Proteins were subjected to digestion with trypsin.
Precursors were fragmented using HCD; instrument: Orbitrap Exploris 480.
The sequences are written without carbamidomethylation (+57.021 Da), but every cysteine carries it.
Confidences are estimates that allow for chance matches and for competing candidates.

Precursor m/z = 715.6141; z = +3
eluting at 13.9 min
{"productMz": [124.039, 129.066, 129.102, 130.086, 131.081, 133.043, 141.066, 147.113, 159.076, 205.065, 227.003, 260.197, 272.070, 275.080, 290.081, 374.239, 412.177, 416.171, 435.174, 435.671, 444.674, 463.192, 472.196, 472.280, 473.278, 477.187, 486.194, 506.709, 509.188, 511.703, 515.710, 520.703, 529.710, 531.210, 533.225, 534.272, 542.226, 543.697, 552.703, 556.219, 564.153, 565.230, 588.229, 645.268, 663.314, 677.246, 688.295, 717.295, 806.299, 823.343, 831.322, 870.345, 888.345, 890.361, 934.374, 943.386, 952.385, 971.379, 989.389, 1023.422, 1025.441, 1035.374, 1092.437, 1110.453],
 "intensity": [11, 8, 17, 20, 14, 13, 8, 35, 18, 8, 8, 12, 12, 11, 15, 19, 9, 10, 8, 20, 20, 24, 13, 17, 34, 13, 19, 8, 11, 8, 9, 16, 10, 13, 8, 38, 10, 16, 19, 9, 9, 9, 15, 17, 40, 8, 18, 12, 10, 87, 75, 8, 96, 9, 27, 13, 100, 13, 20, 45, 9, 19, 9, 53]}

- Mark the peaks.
  147.113 is y1 +K, 260.197 is y2 +I, 374.239 is y3 +N, 534.272 is y4 +C, 663.314 is y5 +E, 823.343 is y6 +C, 412.177 is y6 2+, 952.385 is y7 +E, 1023.422 is y8 +A, 1110.453 is y9 +S, 943.386 is y17 2+, 531.210 is b5, 588.229 is b6 +G, 645.268 is b7 +G, 831.322 is b9 +AD, 416.171 is b9 2+, 888.345 is b10 +G, 444.674 is b10 2+, 1035.374 is b11 +M[Oxidation], 129.102 is y1-H2O, 130.086 is y1-NH3, 934.374 is y7-H2O, 1092.437 is y9-H2O, 870.345 is b10-H2O, 435.671 is b10-H2O 2+, 971.379 is b11-CH4SO, 509.188 is b11-H2O 2+, 552.703 is b12-H2O 2+, 129.066 is internal-GA, 131.081 is internal-SA-CO, 141.066 is internal-SA-H2O, 159.076 is internal-SA, 205.065 is internal-GM[Oxidation], 272.070 is internal-EC-H2O, 275.080 is internal-CN, 290.081 is internal-EC, 564.153 is internal-CECN, 133.043 is imm. C(cam)

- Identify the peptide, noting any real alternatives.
  #1 GSDRDGGADGM[Oxidation]SAECECNIK - 99%

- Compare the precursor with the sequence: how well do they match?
  Taking 715.6141 as the calculated m/z, the error equals 0.0 ppm.

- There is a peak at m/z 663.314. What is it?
  Ion: y5. m/z: 663.314. Corresponds to the last 5 residues (ECNIK), charge 1+.

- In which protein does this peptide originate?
  Desmoglein-1 (DSG1, Q02413), residues 239 to 258.

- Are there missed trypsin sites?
  Cleavage was missed after R4, for a total of 1.